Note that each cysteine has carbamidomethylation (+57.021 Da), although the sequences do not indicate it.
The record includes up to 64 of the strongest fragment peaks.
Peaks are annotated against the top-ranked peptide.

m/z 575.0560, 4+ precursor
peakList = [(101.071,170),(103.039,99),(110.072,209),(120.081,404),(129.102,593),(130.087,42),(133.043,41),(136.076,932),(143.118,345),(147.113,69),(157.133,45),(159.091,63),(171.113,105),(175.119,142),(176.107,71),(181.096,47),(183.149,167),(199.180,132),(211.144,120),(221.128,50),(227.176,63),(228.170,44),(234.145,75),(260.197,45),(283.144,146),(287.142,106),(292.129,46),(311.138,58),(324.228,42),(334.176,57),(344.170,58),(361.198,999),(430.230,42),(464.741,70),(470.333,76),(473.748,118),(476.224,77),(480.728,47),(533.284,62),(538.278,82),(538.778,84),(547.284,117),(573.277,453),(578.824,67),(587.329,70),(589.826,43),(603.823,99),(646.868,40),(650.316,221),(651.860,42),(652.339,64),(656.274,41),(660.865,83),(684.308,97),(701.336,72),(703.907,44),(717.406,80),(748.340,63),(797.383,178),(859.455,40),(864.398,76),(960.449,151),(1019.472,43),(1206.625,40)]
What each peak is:
ion	m/z
y1+	175.119
y2+	361.198
y3+	476.224
y4+	573.277
y4++	287.142
y5+	701.336
y6+	864.398
b2+	228.170
b10++	587.329
b11++	660.865
b12++	717.406
y2-NH3+	344.170
y5-NH3+	684.308
y7-NH3+	960.449
y7-NH3++	480.728
b2-NH3+	211.144
b11-H2O++	651.860
internal LL-CO	199.180
internal LL	227.176
internal YQ	292.129
internal PLL	324.228
immonium Q	101.071
immonium H	110.072
immonium F	120.081
immonium Y	136.076
immonium W	159.091
Best candidate: KVPLLHNFHSFLYQPDWR 0.99
PTMs: none; Error: +1.9 ppm; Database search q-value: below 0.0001; Protein: Squalene synthase (FDFT1, P37268); Protein positions: 93-110; Taxon: Homo sapiens; Order not fixed by the main ion series: K1-V2, P3-S10

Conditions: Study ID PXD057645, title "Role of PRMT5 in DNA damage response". The biological material was derived from Homo sapiens. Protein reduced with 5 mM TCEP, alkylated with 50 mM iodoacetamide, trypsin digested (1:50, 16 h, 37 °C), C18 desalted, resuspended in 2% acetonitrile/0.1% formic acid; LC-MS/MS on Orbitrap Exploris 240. The sample: treatment: untreated. Proteins were cut into peptides with trypsin. The spectra come from Orbitrap Exploris 240, and fragmentation was by HCD.